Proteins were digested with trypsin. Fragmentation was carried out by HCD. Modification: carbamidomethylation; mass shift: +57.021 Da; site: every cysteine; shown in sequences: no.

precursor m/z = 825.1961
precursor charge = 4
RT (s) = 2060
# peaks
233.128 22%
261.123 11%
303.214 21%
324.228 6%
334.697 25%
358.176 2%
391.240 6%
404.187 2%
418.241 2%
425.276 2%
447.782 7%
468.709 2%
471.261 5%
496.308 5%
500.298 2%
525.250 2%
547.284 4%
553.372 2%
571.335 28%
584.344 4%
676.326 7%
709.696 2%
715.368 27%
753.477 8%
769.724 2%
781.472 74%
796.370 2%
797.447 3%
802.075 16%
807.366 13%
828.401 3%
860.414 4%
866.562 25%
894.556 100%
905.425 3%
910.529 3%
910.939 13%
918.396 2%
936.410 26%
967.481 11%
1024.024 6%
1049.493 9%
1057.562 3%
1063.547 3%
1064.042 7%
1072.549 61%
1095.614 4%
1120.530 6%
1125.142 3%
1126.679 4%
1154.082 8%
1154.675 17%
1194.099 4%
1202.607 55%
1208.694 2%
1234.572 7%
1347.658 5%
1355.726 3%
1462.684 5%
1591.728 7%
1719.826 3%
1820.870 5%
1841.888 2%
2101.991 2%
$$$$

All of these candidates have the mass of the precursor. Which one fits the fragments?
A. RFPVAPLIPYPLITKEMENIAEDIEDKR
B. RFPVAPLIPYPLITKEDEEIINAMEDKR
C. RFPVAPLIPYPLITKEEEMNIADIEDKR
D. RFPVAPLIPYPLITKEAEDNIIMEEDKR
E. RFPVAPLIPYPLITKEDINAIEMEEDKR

Select E (RFPVAPLIPYPLITKEDINAIEMEEDKR).

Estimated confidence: 0.99
Fragment annotation: [(303.214, "y2+"), (418.241, "y3+"), (547.284, "y4+"), (676.326, "y5+"), (807.366, "y6+"), (404.187, "y6++"), (936.410, "y7+"), (468.709, "y7++"), (1049.493, "y8+"), (525.250, "y8++"), (1120.530, "y9+"), (1234.572, "y10+"), (1347.658, "y11+"), (1462.684, "y12+"), (1591.728, "y13+"), (796.370, "y13++"), (1719.826, "y14+"), (860.414, "y14++"), (1820.870, "y15+"), (910.939, "y15++"), (967.481, "y16++"), (1024.024, "y17++"), (1072.549, "y18++"), (715.368, "y18+++"), (1154.082, "y19++"), (769.724, "y19+++"), (1202.607, "y20++"), (802.075, "y20+++"), (500.298, "b4+"), (571.335, "b5+"), (334.697, "b6++"), (781.472, "b7+"), (391.240, "b7++"), (894.556, "b8+"), (447.782, "b8++"), (496.308, "b9++"), (1154.675, "b10+"), (1125.142, "b20++"), (918.396, "y7-H2O+"), (1063.547, "y18-H2O++"), (1064.042, "y18-NH3++"), (1194.099, "y20-NH3++"), (753.477, "a7+"), (866.562, "a8+"), (1126.679, "a10+"), (233.128, "int. PY-CO"), (261.123, "int. PY"), (324.228, "int. PLI"), (358.176, "int. PYP"), (425.276, "int. PLIT"), (471.261, "int. IPYP"), (553.372, "int. PLITK"), (584.344, "int. PLIPY")]